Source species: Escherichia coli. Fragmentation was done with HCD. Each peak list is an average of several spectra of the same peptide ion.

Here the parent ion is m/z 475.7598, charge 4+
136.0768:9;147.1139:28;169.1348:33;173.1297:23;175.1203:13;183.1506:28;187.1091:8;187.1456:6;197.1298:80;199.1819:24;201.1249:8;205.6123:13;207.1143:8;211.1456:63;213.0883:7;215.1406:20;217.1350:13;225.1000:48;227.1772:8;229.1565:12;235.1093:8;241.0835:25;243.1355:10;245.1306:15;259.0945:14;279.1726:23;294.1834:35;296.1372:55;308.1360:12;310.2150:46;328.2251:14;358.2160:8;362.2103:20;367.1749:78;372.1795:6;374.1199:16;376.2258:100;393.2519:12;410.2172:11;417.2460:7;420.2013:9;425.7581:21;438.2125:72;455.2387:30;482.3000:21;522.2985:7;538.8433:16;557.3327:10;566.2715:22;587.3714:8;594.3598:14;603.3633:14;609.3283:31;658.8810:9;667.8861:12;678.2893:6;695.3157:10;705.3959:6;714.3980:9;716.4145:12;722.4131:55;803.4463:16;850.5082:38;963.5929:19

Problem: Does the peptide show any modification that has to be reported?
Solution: No modification to report.

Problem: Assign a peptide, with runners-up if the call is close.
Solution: SHAAAQEEILKLSEVFK
Confidence: very high, 99%

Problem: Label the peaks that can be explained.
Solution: y1 (147.1139), LS-CO internal (173.1297), y3^2 (197.1298), IL-CO internal (199.1819), LS internal (201.1249), EI-CO internal (215.1406), b2 (225.1000), IL internal (227.1772), EE-H2O internal (241.0835), EI internal (243.1355), EE internal (259.0945), y2 (294.1834), b3 (296.1372), b4 (367.1749), EEI internal (372.1795), y3-NH3 (376.2258), y3 (393.2519), a5 (410.2172), y7-NH3^2 (417.2460), b5-H2O (420.2013), y7^2 (425.7581), b5 (438.2125), y8^2 (482.3000), y4 (522.2985), y9^2 (538.8433), b6 (566.2715), y10-H2O^2 (594.3598), y10^2 (603.3633), y5 (609.3283), y11-H2O^2 (658.8810), y11^2 (667.8861), b7-NH3 (678.2893), b7 (695.3157), y6 (722.4131), y7 (850.5082), y8 (963.5929)

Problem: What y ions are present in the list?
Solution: y1, y2, y3, y4, y5, y6, y7, y8, y9, y10 and y11.

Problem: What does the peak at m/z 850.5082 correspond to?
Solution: It is y7 at m/z 850.5082: the last 7 residues (KLSEVFK), charge 1+.

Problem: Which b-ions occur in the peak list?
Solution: b2, b3, b4, b5, b6 and b7.

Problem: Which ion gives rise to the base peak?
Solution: m/z 376.2258 is labelled y3-NH3, which refers to the last 3 residues (VFK), charge 1+ after loss of ammonia.